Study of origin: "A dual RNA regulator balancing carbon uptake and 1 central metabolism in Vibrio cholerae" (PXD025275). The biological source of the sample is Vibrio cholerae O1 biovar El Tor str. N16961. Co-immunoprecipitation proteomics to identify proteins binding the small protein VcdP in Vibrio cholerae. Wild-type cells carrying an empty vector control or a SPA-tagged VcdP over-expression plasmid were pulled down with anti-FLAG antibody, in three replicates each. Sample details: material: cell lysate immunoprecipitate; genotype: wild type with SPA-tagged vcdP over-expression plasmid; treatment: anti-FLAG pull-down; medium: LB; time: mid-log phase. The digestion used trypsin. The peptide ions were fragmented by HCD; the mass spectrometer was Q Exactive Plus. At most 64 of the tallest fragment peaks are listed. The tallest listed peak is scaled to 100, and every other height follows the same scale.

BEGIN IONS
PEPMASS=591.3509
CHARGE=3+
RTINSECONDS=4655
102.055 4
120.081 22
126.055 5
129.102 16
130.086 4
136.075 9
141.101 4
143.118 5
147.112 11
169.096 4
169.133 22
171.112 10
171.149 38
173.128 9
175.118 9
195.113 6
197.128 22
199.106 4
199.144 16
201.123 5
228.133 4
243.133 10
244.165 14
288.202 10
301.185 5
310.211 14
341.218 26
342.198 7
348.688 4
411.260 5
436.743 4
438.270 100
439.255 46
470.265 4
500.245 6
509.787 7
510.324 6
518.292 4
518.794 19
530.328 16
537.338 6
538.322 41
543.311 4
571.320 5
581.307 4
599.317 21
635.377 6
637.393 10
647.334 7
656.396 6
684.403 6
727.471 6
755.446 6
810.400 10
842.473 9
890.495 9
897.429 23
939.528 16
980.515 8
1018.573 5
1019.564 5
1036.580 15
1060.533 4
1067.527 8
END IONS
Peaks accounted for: 102.055 [immonium E] | 120.081 [immonium F] | 129.102 [y1-H2O] | 130.086 [y1-NH3] | 147.112 [y1] | 169.133 [VP-CO internal] | 171.112 [y3(2+)] | 171.149 [a2] | 195.113 [PP internal] | 197.128 [VP internal] | 199.144 [b2] | 243.133 [LE internal] | 244.165 [y2] | 310.211 [PVL internal] | 341.218 [y3] | 438.270 [y4] | 439.255 [PVLE internal] | 470.265 [y9(2+)] | 509.787 [y10-H2O(2+)] | 518.794 [y10(2+)] | 537.338 [y5] | 538.322 [PVLEV internal] | 599.317 [PPSAFV internal] | 635.377 [PVLEVP internal] | 637.393 [b6] | 684.403 [y6] | 755.446 [y7] | 842.473 [y8] | 939.528 [y9] | 1018.573 [y10-H2O] | 1036.580 [y10]
Candidate sequences:
1. VVPVLEVPPSAFVPPPK, probability 99%
Modifications: none | Theoretical neutral mass: 1771.0284 Da | Mass error: +1.4 ppm | Bonds covered: 12 of 16 | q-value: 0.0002 | Taxon: Vibrio cholerae | Neutral mass: 1771.031 Da | Order not fixed by the main ion series: P3-E6